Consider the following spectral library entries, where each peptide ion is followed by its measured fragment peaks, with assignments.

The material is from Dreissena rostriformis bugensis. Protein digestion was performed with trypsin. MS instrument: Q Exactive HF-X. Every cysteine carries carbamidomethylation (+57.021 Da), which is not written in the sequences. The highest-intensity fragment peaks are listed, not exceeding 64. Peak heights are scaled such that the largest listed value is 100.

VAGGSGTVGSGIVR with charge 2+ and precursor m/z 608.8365
mz: 101.071, int: 22
mz: 110.072, int: 40
mz: 116.071, int: 21
mz: 120.081, int: 37
mz: 129.102, int: 100
mz: 130.087, int: 27
mz: 136.076, int: 30
mz: 143.082, int: 20
mz: 143.118, int: 50 (a(2))
mz: 147.113, int: 47
mz: 157.134, int: 19
mz: 161.092, int: 22
mz: 171.113, int: 47 (b(2))
mz: 175.119, int: 63 (y(1))
mz: 185.165, int: 42
mz: 187.145, int: 16
mz: 189.087, int: 26
mz: 200.103, int: 15
mz: 213.160, int: 28
mz: 215.140, int: 15
mz: 217.082, int: 30
mz: 233.165, int: 13
mz: 240.134, int: 24 (internal GTV-H2O)
mz: 257.161, int: 12 (y(2)-NH3)
mz: 258.145, int: 13 (internal GTV)
mz: 278.153, int: 17
mz: 313.189, int: 13
mz: 364.149, int: 14
mz: 409.192, int: 12
mz: 442.278, int: 34
mz: 475.265, int: 34
mz: 503.285, int: 16
mz: 565.308, int: 14
mz: 579.339, int: 24
mz: 588.347, int: 83 (y(6))
mz: 601.301, int: 65
mz: 675.305, int: 19
mz: 687.419, int: 39 (y(7))
mz: 699.825, int: 13
mz: 723.318, int: 30
mz: 735.425, int: 31
mz: 741.325, int: 12
mz: 755.341, int: 15
mz: 756.301, int: 18
mz: 764.348, int: 19
mz: 774.371, int: 19
mz: 782.376, int: 13
mz: 788.469, int: 22 (y(8))
mz: 793.423, int: 16
mz: 806.462, int: 31
mz: 836.408, int: 16
mz: 845.487, int: 42 (y(9))
mz: 885.348, int: 17
mz: 905.420, int: 21
mz: 932.511, int: 25 (y(10))
mz: 934.531, int: 14
mz: 945.445, int: 19
mz: 989.525, int: 15 (y(11))
mz: 1005.555, int: 30
mz: 1016.511, int: 19
mz: 1044.518, int: 12
mz: 1046.559, int: 68 (y(12))
mz: 1104.540, int: 14
mz: 1117.595, int: 20 (y(13))
Confidence: 99%

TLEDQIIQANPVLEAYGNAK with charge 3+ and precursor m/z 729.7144
mz: 101.071, int: 19 (imm(Q))
mz: 110.072, int: 9
mz: 120.081, int: 37
mz: 129.103, int: 24 (y(1)-H2O)
mz: 136.076, int: 46 (imm(Y))
mz: 147.112, int: 15 (y(1))
mz: 159.091, int: 14
mz: 169.133, int: 59
mz: 173.129, int: 9
mz: 175.119, int: 12
mz: 186.089, int: 10 (internal AN)
mz: 187.144, int: 98 (a(2))
mz: 197.129, int: 42 (b(2)-H2O)
mz: 200.103, int: 9 (internal QA)
mz: 201.124, int: 22 (y(2)-NH3)
mz: 215.139, int: 51 (b(2))
mz: 218.150, int: 10 (y(2))
mz: 229.120, int: 14
mz: 234.124, int: 9
mz: 242.151, int: 21 (internal QI)
mz: 244.093, int: 19 (internal DQ)
mz: 280.168, int: 9
mz: 297.120, int: 9
mz: 306.159, int: 9
mz: 310.213, int: 12 (internal PVL)
mz: 314.145, int: 13 (internal QAN)
mz: 332.194, int: 13 (y(3))
mz: 344.184, int: 8 (b(3))
mz: 355.125, int: 9 (internal EDQ-H2O)
mz: 357.177, int: 11 (internal DQI)
mz: 373.137, int: 16 (internal EDQ)
mz: 389.212, int: 28 (y(4))
mz: 410.330, int: 11
mz: 411.261, int: 19
mz: 439.251, int: 10
mz: 481.719, int: 11
mz: 486.221, int: 13 (internal LEDQ)
mz: 506.765, int: 8
mz: 531.286, int: 14 (y(10)++)
mz: 552.276, int: 33 (y(5))
mz: 553.286, int: 8
mz: 569.258, int: 11 (b(5)-H2O)
mz: 587.267, int: 23 (b(5))
mz: 623.312, int: 40 (y(6))
mz: 624.326, int: 13
mz: 673.355, int: 10 (internal PVLEAY)
mz: 682.340, int: 14 (b(6)-H2O)
mz: 683.330, int: 11 (b(6)-NH3)
mz: 700.352, int: 38 (b(6))
mz: 752.362, int: 45 (y(7))
mz: 774.438, int: 10
mz: 813.434, int: 18 (b(7))
mz: 865.438, int: 100 (y(8))
mz: 873.503, int: 9
mz: 895.438, int: 9
mz: 944.534, int: 13
mz: 964.492, int: 11 (y(9))
mz: 1012.534, int: 15 (b(9))
mz: 1032.562, int: 9
mz: 1061.571, int: 53 (y(10))
mz: 1063.551, int: 8
mz: 1126.556, int: 14 (b(10))
mz: 1194.569, int: 8
mz: 1839.160, int: 8
Confidence: 99%